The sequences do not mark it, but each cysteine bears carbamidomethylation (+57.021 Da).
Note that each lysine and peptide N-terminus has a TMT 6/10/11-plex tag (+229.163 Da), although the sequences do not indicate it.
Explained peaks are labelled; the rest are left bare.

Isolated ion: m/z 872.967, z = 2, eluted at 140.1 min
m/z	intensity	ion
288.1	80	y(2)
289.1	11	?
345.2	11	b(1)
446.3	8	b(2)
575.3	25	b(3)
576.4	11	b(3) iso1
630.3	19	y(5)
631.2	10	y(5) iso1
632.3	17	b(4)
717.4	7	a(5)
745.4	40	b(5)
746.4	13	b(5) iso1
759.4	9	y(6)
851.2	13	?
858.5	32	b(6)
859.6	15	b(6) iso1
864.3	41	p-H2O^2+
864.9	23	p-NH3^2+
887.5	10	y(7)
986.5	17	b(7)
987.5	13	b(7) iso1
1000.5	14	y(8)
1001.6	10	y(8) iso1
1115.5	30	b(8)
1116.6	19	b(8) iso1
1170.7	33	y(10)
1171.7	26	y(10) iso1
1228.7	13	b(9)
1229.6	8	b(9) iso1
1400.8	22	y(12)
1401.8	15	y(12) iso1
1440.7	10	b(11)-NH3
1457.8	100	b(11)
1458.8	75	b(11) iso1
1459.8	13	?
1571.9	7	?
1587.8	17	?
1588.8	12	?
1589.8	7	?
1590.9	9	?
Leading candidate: DTEGLIQEINDLR - very strong
PTMs: only the fixed ones
Calculated mass: 1743.9206 Da
Share of listed intensity explained: 90%
Cleavages seen: 10 of 12
Protein: Liprin-beta-1 (PPFIBP1, Q86W92)
Position in protein: 199-211
Precursor neutral mass: 1743.919 Da
Order not fixed by the main ion series: N10-D11, L12-R13

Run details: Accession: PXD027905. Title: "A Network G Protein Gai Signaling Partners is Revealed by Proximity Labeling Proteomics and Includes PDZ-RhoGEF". The specimen is from Homo sapiens. The peptides result from digestion with trypsin. Note that the data were acquired on Orbitrap Fusion with CID fragmentation. Fragments were measured at unit resolution, so match them within 0.5 m/z.